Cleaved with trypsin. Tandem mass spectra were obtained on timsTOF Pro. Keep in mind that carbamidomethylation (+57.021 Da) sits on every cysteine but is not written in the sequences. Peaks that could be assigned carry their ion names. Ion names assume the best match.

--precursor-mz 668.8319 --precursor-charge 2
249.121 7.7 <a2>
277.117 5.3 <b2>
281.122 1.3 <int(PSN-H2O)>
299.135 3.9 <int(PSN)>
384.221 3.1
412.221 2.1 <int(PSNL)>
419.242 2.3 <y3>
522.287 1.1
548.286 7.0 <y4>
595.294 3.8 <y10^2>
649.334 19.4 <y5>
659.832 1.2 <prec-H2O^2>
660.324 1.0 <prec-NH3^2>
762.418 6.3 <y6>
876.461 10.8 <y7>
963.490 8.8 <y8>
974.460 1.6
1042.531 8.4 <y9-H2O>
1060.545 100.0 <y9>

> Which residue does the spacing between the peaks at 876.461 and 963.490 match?
Subtraction gives 87.029, which matches the residue mass of serine (S) (87.032).

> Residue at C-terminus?
Arginine [R].

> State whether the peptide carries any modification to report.
No, none to report.

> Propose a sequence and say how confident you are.
FEPSNLTEMLR
Conf.: very strong, 99%

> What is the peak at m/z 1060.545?
m/z 1060.545 is labelled y9, which refers to the last 9 residues (PSNLTEMLR), charge 1+.